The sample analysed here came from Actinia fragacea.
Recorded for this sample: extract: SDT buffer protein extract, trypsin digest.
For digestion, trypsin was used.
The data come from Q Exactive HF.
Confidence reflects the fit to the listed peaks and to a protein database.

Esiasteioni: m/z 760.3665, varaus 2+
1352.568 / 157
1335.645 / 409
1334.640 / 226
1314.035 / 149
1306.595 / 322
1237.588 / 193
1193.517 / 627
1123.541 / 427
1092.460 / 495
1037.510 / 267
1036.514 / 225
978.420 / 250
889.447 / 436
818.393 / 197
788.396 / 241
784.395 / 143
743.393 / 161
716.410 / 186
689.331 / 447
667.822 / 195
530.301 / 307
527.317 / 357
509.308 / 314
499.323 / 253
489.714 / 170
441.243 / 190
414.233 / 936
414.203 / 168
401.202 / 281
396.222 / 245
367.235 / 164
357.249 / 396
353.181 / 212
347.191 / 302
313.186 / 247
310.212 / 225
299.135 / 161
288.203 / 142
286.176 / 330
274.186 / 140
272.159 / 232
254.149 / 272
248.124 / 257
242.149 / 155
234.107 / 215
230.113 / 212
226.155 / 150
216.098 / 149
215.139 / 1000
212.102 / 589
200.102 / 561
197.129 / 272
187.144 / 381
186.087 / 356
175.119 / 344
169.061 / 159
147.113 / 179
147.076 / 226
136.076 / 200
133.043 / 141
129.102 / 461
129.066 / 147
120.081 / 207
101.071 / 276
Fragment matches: 175.119 [y1]; 689.331 [y7]; 788.396 [y8]; 889.447 [y9]; 1036.514 [y10]; 1123.541 [y11]; 1237.588 [y12]; 1334.640 [y13]; 667.822 [y13²⁺]; 186.087 [b2]; 169.061 [b2-NH3]; 101.071 [Q immonium]; 120.081 [F immonium]; 1037.510 [y10 iso1]
Sequence: GQPNSFTVNASNAGR
How sure: 99%
Mods: none; Monoisotopic mass: 1518.7175 Da; Precursor mass error: +0.6 ppm; Intensity explained: 22%; Bonds covered: 8 of 14; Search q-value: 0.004; Protein: Filamin-A-like (LOC116305872, A0A6P8IWE9); Position in protein: 2850-2864; Termini: one end was not made by the enzyme